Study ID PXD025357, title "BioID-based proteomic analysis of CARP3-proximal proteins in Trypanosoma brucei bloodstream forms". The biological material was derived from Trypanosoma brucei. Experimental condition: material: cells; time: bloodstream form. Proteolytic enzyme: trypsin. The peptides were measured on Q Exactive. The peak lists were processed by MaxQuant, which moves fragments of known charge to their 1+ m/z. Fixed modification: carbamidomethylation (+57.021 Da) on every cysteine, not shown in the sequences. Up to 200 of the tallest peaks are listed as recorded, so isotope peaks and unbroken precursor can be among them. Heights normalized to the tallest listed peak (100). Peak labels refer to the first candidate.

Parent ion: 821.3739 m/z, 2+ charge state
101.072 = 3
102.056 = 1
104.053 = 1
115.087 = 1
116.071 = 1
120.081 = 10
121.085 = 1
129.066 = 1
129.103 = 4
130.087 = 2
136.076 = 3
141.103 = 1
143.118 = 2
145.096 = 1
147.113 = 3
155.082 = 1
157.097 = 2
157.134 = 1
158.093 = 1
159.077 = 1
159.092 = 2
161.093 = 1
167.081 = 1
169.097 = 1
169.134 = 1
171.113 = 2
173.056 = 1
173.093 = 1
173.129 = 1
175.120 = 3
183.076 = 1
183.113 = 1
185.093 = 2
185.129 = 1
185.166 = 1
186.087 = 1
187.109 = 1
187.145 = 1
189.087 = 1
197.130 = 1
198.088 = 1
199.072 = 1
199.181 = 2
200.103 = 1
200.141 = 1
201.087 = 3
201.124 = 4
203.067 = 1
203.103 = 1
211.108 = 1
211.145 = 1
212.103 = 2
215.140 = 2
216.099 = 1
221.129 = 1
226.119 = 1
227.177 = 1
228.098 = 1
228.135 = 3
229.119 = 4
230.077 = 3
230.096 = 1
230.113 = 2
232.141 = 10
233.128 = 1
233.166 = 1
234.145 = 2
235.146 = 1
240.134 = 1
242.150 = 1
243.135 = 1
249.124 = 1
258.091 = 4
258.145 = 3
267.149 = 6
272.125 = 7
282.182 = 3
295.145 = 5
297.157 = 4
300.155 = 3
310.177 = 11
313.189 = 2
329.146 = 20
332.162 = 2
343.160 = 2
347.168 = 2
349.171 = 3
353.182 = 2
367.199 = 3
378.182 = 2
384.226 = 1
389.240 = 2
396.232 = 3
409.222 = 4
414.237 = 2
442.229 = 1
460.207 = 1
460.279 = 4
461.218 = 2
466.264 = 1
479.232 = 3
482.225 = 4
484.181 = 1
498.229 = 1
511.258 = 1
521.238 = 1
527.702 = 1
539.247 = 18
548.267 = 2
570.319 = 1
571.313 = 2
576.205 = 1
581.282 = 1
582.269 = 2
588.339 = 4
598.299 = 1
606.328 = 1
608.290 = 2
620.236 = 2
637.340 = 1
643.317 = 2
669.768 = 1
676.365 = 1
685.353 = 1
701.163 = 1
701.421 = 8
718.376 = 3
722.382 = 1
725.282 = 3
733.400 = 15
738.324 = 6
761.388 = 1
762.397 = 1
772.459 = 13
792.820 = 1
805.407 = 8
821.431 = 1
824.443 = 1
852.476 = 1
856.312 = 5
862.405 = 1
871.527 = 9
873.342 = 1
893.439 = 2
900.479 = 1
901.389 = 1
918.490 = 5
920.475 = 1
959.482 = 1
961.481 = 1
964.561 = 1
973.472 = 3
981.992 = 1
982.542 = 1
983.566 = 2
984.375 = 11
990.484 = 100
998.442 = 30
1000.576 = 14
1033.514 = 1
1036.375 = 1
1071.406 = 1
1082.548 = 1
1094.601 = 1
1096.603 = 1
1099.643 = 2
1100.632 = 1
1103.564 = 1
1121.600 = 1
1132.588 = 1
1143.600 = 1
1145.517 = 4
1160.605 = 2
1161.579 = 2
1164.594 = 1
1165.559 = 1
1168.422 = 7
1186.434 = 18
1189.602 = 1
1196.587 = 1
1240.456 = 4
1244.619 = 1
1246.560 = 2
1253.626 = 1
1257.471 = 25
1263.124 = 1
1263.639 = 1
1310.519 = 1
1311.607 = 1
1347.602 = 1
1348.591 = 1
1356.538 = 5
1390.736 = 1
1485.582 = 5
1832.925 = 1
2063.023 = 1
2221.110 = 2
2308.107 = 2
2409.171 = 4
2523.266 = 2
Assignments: 175.120 -> y1 +R, 232.141 -> y2 +G, 347.168 -> y3 +N[Deamidated], 738.324 -> y6 +PYM, 901.389 -> y7 +Y, 998.442 -> y8 +P, 1145.517 -> y9 +F, 1246.560 -> y10 +T, 1347.602 -> y11 +T, 295.145 -> b2 +FF, 158.093 -> y1-NH3, 378.182 -> b3-H2O, 479.232 -> b4-H2O, 267.149 -> a2, 104.053 -> imm(M), 120.081 -> imm(F), 136.076 -> imm(Y), 121.085 -> imm(F) iso1
Ranking:
1. FFTTFPYPYMN[Deamidated]GR - 98%
Molecular formula: C80H104N16O20S
Calculated monoisotopic mass: 1640.7334 Da
Mass error: -0.1 ppm
Cleavages seen: 9 of 12
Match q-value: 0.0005
Protein: leucine--tRNA ligase (Tb11.02.1210, Q386D9)
Protein positions: 41-53
Organism: Trypanosoma brucei
Measured neutral mass: 1640.733 Da
Order not fixed by the main ion series: P8-M10